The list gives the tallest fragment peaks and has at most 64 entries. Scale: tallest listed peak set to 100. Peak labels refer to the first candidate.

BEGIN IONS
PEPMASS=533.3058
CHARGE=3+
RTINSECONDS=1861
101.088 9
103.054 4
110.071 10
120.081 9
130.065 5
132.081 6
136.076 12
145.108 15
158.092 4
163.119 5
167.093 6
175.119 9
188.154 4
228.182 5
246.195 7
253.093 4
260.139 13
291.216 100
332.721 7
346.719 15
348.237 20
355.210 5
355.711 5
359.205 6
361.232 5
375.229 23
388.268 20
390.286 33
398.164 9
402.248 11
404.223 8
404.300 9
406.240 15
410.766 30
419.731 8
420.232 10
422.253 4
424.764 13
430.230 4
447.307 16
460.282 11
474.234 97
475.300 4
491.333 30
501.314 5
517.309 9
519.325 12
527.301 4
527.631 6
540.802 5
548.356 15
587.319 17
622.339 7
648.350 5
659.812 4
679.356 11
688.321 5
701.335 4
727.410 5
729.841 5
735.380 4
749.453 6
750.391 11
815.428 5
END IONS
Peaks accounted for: 291.216 y1 +K(itraq4) | 406.240 y2 +D | 519.325 y3 +L | 679.356 y4 +C(cam) | 750.391 y5 +A | 346.719 b3²⁺ +(itraq4)-K(itraq4)FQ | 749.453 b4 +G | 375.229 b4²⁺ | 424.764 b5²⁺ +V | 460.282 b6²⁺ +A | 501.314 y3-H2O | 527.301 p-H2O³⁺ | 527.631 p-NH3³⁺ | 120.081 imm F | 145.108 cleaved tag
Top candidate: (itraq4)-K(itraq4)FQGVAC(cam)LDK(itraq4)
Assignment confidence: near certain
Precursor mass error: -4.2 ppm | Bonds covered: 7 of 9 | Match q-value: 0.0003

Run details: In terms of species, the sample is from Homo sapiens. The sample: material: brain vessel tissue; groups in itraq mix: control and three intracranial aneurysm subgroups (pooled). The digesting enzyme was trypsin. These are HCD spectra acquired on LTQ Orbitrap.